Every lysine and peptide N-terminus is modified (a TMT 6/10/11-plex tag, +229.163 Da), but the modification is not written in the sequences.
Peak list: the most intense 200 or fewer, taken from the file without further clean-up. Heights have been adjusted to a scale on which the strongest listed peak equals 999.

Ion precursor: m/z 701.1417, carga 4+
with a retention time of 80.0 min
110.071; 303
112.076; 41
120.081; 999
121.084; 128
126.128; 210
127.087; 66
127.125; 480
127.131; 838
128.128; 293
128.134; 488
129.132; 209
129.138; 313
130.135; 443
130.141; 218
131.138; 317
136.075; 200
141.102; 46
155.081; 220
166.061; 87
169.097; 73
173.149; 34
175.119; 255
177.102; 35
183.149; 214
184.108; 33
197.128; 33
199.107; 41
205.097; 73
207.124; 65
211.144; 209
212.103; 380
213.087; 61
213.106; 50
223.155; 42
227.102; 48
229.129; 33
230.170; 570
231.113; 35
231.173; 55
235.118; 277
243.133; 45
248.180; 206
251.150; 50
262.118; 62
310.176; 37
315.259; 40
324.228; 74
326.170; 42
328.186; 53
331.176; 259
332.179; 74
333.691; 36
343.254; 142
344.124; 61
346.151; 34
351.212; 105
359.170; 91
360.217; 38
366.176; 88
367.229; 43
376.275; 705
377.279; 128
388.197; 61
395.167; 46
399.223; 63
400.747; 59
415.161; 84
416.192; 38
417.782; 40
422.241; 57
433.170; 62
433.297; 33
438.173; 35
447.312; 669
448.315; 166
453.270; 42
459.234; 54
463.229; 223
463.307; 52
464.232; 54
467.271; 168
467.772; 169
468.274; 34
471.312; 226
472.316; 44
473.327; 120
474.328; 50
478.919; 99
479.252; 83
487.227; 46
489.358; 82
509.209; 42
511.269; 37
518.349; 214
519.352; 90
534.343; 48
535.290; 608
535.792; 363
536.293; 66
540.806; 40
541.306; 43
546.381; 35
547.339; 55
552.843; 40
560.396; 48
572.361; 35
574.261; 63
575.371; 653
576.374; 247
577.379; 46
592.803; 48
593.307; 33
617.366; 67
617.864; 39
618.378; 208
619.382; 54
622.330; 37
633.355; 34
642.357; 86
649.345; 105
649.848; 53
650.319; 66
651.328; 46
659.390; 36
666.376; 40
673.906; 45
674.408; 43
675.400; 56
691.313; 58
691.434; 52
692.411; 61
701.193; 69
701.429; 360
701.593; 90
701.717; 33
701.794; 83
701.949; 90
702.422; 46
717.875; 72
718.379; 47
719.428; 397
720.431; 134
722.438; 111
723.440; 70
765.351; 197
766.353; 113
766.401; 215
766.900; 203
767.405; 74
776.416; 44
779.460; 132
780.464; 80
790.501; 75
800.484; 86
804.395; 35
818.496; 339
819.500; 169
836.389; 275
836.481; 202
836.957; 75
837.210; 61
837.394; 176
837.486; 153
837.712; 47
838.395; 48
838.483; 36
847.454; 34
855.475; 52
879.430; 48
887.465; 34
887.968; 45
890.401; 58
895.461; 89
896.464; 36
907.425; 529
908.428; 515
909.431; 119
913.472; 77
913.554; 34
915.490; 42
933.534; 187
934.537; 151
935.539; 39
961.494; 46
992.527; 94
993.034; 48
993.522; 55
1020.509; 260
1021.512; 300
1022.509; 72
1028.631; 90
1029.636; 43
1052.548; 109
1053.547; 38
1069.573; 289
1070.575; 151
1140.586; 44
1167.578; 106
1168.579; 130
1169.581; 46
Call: IQFTVPLLEPHLDPEAAEQIRR
Estimated confidence: 0.99
PTMs: only the fixed ones; Chemical formula: C124[13C]4H206N33[15N]O36; Calculated mass: 2800.5439 Da; Mass error: -2.2 ppm; Share of listed intensity explained: 46%; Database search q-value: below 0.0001; Measured neutral mass: 2800.538 Da; Residues the ladder does not order: P6-L7, L8-E9, P14-E15, A16-E18, Q19-R21
Peak annotations: 120.08 -> immonium F | 127.13 -> reporter | 535.29 -> y9^2 | 230.17 -> whole tag | 128.13 -> reporter | 127.13 -> reporter | 130.14 -> reporter | 719.43 -> b4 | 535.79 -> y9^2 13C | 818.50 -> b5 | 131.14 -> reporter | 129.14 -> reporter | 110.07 -> immonium H | 128.13 -> reporter | 1069.57 -> y9 | 175.12 -> y1 | 471.31 -> b2 | 463.23 -> int(PHLD) | 130.14 -> reporter | 766.40 -> y13^2 | 126.13 -> reporter | 129.13 -> reporter | 618.38 -> b3 | 766.90 -> y13^2 13C | 819.50 -> b5 13C | 1070.58 -> y9 13C | 343.25 -> b1 | 720.43 -> b4 13C | 1168.58 -> y10-NH3 13C | 121.08 -> immonium F 13C | 1052.55 -> y9-NH3 | 1167.58 -> y10-NH3 | 649.35 -> y11^2 | 478.92 -> y12^3 | 992.53 -> y17^2 | 1028.63 -> b7 | 366.18 -> int(HLD) | 800.48 -> b5-H2O | 479.25 -> y12^3 13C | 790.50 -> a5 | 767.41 -> y13^2 13C2 | 324.23 -> int(PLL) | 717.88 -> y12^2 | 536.29 -> y9^2 13C2 | 422.24 -> y7^2 | 231.17 -> whole tag 13C | 619.38 -> b3 13C | 464.23 -> int(PHLD) 13C | 649.85 -> y11^2 13C | 691.43 -> a4 | 592.80 -> y10^2 | 993.03 -> y17^2 13C | 718.38 -> y12^2 13C | 1169.58 -> y10-NH3 13C2 | 887.97 -> y15^2 13C | 472.32 -> b2 13C | 1029.64 -> b7 13C | 453.27 -> int(PLLE) | 326.17 -> int(LDP) | 315.26 -> a1 | 1053.55 -> y9-NH3 13C | 511.27 -> y13^3 | 572.36 -> y4 | 887.47 -> y15^2 | 593.31 -> y10^2 13C

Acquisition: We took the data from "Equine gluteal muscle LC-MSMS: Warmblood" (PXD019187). The biological material was derived from Equus caballus. The protein sample was treated with trypsin for digestion. Measurements were performed with Q Exactive HF as the instrument.